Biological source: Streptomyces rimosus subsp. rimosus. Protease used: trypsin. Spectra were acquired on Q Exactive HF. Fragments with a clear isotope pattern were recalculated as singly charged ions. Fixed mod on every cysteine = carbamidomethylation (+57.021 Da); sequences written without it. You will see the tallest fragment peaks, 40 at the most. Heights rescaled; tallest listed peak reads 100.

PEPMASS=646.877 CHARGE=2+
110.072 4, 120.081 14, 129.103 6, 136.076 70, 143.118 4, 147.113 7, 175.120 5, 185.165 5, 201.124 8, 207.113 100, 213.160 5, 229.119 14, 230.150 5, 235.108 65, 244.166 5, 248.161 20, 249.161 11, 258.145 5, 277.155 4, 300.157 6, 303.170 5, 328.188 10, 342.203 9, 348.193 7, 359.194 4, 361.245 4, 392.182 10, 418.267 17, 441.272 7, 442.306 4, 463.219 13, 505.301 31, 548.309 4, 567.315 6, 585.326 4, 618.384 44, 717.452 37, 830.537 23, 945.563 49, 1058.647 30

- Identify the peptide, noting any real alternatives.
  AYLDLVLSGITK
ID confidence: high

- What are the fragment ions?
  129.10 -> y1-H2O+, 136.08 -> immonium Y, 147.11 -> y1+, 185.17 -> int(LV-CO), 201.12 -> int(LS), 207.11 -> a2+, 213.16 -> int(LV), 229.12 -> int(LD), 230.15 -> y2-H2O+, 235.11 -> b2+, 248.16 -> y2+, 249.16 -> int(YL-CO), 258.15 -> int(LSG), 277.16 -> int(YL), 328.19 -> int(DLV), 342.20 -> int(LDL), 348.19 -> b3+, 359.19 -> int(SGIT), 361.25 -> y3+, 392.18 -> int(YLD), 418.27 -> y4+, 441.27 -> int(LDLV), 463.22 -> b4+, 505.30 -> y5+, 618.38 -> y6+, 717.45 -> y7+, 830.54 -> y8+, 945.56 -> y9+, 1058.65 -> y10+

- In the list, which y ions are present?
  y1, y2, y3, y4, y5, y6, y7, y8, y9 and y10.